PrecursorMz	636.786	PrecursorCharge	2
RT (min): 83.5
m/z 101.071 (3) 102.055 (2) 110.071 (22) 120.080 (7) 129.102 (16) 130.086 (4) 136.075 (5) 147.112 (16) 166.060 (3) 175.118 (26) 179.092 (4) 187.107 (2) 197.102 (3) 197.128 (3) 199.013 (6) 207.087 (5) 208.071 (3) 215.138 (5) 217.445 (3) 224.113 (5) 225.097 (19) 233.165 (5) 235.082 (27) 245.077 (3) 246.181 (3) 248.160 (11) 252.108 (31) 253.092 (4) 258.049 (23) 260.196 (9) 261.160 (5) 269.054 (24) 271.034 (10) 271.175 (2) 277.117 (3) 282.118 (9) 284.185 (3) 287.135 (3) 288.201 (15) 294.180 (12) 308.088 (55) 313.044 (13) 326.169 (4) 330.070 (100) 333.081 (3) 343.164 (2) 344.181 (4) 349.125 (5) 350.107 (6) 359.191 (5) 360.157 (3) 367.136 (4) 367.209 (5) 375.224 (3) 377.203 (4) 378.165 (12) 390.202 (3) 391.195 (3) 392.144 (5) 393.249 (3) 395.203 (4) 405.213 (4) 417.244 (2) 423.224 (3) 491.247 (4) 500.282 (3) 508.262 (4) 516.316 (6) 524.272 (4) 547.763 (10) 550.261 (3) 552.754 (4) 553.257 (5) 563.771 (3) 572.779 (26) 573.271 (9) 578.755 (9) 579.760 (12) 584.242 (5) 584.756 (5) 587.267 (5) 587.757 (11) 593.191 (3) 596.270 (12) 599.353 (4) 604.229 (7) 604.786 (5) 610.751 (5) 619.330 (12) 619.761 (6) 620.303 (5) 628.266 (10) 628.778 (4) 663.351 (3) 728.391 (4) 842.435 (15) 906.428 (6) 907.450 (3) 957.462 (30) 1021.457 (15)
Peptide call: NHDNEVM[Oxidation]ELR
Certainty: high, 99%
Modified residues: oxidation on M7; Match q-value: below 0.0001; Residues whose order the peaks leave open: N4-E5, V6-M7
Fragment annotation: 252.11 -> b2+, 957.46 -> y8-CH4SO+, 235.08 -> b2-NH3+, 175.12 -> y1+, 110.07 -> imm(H), 288.20 -> y2+, 1021.46 -> y8+, 842.44 -> y7-CH4SO+, 579.76 -> y9++, 547.76 -> y9-CH4SO++, 628.27 -> prec-NH3++, 906.43 -> y7+, 350.11 -> b3-NH3+, 604.79 -> prec-CH4SO++, 224.11 -> a2+, 349.13 -> b3-H2O+, 728.39 -> y6-CH4SO+, 367.14 -> b3+, 599.35 -> y5-CH4SO+, 500.28 -> y4-CH4SO+, 663.35 -> y5+, 593.19 -> b5-NH3+, 102.06 -> imm(E), 271.18 -> y2-NH3+, 417.24 -> y3+

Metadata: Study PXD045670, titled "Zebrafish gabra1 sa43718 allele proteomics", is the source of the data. organism=Danio rerio. Sample conditions: material: whole brain homogenate. Enzyme used for proteolysis: trypsin. The experiment used Q Exactive as its mass spectrometer.